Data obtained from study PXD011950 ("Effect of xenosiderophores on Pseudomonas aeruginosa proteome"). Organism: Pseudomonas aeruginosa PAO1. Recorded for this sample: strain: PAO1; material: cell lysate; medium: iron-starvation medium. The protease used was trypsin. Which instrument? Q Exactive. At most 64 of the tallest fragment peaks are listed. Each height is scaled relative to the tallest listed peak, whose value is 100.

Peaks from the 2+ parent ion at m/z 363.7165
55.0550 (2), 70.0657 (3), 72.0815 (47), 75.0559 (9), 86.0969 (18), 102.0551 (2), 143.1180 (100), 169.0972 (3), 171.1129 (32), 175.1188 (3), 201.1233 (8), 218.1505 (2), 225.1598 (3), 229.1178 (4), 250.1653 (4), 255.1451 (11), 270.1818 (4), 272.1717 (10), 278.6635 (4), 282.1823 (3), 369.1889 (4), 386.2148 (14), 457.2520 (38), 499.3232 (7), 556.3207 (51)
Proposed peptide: GIVANPR
How sure: 99%
Mods: none
Chemical formula: C31H55N11O9
Monoisotopic mass: 725.4184 Da
Explained intensity: 88%
Taxon: Pseudomonas aeruginosa
Order taken from the database: G1-I2
Peak labels: 143.1180 is a2, 556.3207 is y5, 72.0815 is imm V, 457.2520 is y4, 171.1129 is b2, 86.0969 is imm L/I, 386.2148 is y3, 255.1451 is y2-NH3, 272.1717 is y2, 270.1818 is b3, 369.1889 is y3-NH3, 278.6635 is y5²⁺, 175.1188 is y1, 70.0657 is imm P